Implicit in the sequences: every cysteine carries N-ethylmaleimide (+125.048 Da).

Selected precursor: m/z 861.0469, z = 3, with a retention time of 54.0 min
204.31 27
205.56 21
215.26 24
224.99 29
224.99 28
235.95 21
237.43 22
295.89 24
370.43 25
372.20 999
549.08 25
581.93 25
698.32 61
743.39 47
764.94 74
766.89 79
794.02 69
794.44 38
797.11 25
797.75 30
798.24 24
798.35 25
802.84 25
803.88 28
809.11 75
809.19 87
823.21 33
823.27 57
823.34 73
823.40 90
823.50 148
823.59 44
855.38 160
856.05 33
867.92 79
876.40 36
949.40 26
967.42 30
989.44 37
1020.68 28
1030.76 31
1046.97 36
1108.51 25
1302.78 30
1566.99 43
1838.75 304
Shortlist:
#1 SNTGEGGEDSDRYLNQDPNNSRR [60%]
Ions assigned: y6++ (372.20) | y6+ (743.39) | y12++ (766.89) | y21+++ (794.02) | parent-NH3+++ (855.38) | y14++ (867.92) | y18++ (1046.97) | b17+ (1838.75)

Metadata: Sample: Drosophila melanogaster. The sample: strain: S2R+; material: cells; genotype: control knockdown (lacZ dsRNA). Proteins were digested with trypsin. For these measurements the instrument was Q Exactive Plus and fragmentation was done by HCD.